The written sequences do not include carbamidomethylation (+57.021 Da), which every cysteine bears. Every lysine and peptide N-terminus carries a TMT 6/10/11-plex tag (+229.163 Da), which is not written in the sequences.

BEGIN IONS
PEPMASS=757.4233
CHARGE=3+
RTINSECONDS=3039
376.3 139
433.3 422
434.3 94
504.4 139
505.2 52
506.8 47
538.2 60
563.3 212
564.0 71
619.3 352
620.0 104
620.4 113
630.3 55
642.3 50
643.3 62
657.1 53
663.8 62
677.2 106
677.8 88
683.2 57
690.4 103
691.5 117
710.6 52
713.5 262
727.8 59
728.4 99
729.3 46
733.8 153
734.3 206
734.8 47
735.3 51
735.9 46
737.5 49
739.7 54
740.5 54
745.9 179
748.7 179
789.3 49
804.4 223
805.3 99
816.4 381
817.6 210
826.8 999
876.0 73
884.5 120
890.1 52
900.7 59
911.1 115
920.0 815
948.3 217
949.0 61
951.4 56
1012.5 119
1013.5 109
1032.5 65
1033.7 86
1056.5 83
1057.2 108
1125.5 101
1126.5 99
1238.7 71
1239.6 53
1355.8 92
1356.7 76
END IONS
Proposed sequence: ASNQGEPVILDINADAGK
ID confidence: 99%
Modifications: only the fixed ones
Calculated monoisotopic mass: 2269.2320 Da
Matched intensity: 63%
Bond coverage: 12 of 17
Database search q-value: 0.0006
Source protein: Septum site-determining protein MinD (minD, P0AEZ5)
Residues: 220-237
Stretches of unproven order: A1-Q4, G5-E6, P7-V8
Peak identities:
y1	376.3
y2	433.3
y3	504.4
y4	619.3
y5	690.4
y6	804.4
y8	1032.5
y12²⁺	728.4
b4	630.3
b6	816.4
b8	1012.5
b9	1125.5
b9²⁺	563.3
b10	1238.7
b10²⁺	620.0
b11²⁺	677.2
b12²⁺	734.3
b14²⁺	826.8
b16²⁺	920.0
b17²⁺	948.3
y2 M+1	434.3
y3 M+1	505.2
y6 M+1	805.3
b6 M+1	817.6
b10 M+1	1239.6

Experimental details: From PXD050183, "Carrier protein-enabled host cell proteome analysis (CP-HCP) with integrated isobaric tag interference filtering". Sample origin: Escherichia coli. Conditions of this sample: strain: DH5-alpha; material: cell lysate digest; medium: LB broth. The sample was digested using trypsin. Setup: Orbitrap Fusion, CID. The fragment scans are low resolution (about ±0.5 m/z).